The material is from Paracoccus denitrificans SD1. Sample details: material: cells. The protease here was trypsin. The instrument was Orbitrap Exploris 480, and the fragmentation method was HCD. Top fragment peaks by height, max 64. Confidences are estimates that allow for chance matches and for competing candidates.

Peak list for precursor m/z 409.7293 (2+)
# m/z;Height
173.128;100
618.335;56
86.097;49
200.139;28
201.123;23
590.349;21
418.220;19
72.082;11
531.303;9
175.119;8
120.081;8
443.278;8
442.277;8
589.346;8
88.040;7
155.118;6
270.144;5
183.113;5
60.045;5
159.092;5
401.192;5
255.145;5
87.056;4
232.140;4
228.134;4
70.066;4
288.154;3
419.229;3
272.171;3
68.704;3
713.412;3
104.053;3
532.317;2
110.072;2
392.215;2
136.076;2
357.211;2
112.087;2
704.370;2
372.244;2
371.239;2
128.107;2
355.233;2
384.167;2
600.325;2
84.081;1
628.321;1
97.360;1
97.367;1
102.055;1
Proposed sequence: SLSIWGR
Conf.: confident, 99%
Modified residues: none
Calculated mass: 817.4446 Da
Mass error: -0.7 ppm
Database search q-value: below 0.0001
Source protein: Peptidase M16 domain protein (Pden_4314, A1BA34)
Taxon: Paracoccus denitrificans
Interpreted peaks: a1 = 60.045 | immonium L/I = 86.097 | immonium R-NH3 = 112.087 | immonium W = 159.092 | a2 = 173.128 | y1 = 175.119 | b2-H2O = 183.113 | b2 = 201.123 | y2 = 232.140 | b3-H2O = 270.144 | b3 = 288.154 | y6-H2O(2+) = 357.211 | y3-NH3 = 401.192 | y3 = 418.220 | y4 = 531.303 | y5-H2O = 600.325 | y5 = 618.335 | y6-H2O = 713.412